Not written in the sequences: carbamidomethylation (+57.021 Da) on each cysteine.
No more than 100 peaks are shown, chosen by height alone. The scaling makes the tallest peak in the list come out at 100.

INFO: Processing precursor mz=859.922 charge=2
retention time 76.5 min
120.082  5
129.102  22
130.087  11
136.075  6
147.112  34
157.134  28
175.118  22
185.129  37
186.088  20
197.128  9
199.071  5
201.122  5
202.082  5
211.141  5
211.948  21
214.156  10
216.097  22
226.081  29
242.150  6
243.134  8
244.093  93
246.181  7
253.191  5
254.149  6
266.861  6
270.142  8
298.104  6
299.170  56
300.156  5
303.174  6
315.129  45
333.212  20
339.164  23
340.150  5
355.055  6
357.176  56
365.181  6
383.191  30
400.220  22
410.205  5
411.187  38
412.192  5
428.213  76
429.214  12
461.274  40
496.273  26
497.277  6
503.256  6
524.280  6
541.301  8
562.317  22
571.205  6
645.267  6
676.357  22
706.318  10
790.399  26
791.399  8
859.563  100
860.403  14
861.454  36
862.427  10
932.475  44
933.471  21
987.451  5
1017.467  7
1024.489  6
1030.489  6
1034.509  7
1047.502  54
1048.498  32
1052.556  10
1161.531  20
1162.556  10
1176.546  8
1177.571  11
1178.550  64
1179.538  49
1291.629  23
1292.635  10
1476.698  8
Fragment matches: y1 +K 147.112, y2 +V 246.181, y3 +S 333.212, y5 +GA 461.274, y6 +T 562.317, y7 +N 676.357, y8 +N 790.399, y10 +AA 932.475, y11 +D 1047.502, y12 +M 1178.550, y13 +I 1291.629, b2 +LA 185.129, b3 +N 299.170, b4 +E 428.213, b5 +I 541.301, y1-H2O 129.102, y1-NH3 130.087, y11-NH3 1030.489, y12-NH3 1161.531, b4-H2O 410.205, b4-NH3 411.187, a2 157.134, a4 400.220, int(AN) 186.088, int(NT) 216.097, int(NE-H2O) 226.081, int(EI) 243.134, int(NE) 244.093, int(ANE) 315.129, int(NEI-H2O) 339.164, int(NEI) 357.176, b4-NH3+i 412.192, b4+i 429.214, y8+i 791.399, y10+i 933.471, y11+i 1048.498, y13+i 1292.635
Peptide call: LANEIMDAANNTGASVK
Confidence: 0.99
Calculated monoisotopic mass: 1717.8305 Da | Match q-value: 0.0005 | Precursor neutral mass: 1717.829 Da | Order not fixed by the main ion series: L1-A2, G13-A14

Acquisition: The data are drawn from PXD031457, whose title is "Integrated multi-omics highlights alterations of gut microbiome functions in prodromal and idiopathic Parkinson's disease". Experimental condition: organism: human gut metagenome; material: feces; clinical group: idiopathic REM sleep behaviour disorder. Proteins were cut into peptides with trypsin. Acquisition was done on Q Exactive HF.